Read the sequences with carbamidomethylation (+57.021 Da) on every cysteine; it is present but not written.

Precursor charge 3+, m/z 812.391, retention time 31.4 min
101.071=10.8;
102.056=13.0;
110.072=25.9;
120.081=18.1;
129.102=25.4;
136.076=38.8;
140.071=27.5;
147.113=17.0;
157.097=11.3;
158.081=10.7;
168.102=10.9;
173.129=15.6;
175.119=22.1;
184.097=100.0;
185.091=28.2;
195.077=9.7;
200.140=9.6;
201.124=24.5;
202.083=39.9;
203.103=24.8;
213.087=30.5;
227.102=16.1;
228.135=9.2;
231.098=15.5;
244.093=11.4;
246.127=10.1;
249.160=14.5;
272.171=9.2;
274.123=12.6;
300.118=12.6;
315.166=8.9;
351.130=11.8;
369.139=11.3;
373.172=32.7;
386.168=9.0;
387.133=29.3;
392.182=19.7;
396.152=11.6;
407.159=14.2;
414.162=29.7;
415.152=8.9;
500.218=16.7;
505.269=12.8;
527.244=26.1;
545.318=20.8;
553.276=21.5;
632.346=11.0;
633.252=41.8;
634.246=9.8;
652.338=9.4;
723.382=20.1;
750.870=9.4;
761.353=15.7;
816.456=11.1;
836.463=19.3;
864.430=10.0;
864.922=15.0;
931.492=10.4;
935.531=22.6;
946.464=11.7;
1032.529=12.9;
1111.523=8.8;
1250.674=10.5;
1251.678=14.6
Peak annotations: 407.16 is y3 +CLD | 633.25 is y5 +PE | 761.35 is y6 +K | 1111.52 is y9 +HNV | 864.43 is y13(2+) | 231.10 is b2 +ET | 213.09 is b2-H2O | 300.12 is b3-H2O | 414.16 is b4-H2O | 415.15 is b4-NH3 | 527.24 is b5-H2O | 102.06 is a1 | 203.10 is a2 | 315.17 is internal SNL | 387.13 is internal PEC | 500.22 is internal PECL | 505.27 is internal LYK[+100.0160] | 101.07 is Q immonium | 110.07 is H immonium | 120.08 is F immonium | 136.08 is Y immonium
Peptide call: ETSNLYK[+100.0160]IQFHNVKPECLD
Confidence in the match: long shot
Close rivals: none
Precursor neutral mass: 2434.151 Da

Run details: Species of origin: Mus musculus. Sample conditions: strain: C57BL/6; material: brain tissue; treatment: sham (saline injection); time: 3 days after surgery; extract: succinyllysine-enriched peptides. Proteolysis was carried out with trypsin. Spectra from Q Exactive HF, fragmentation method HCD.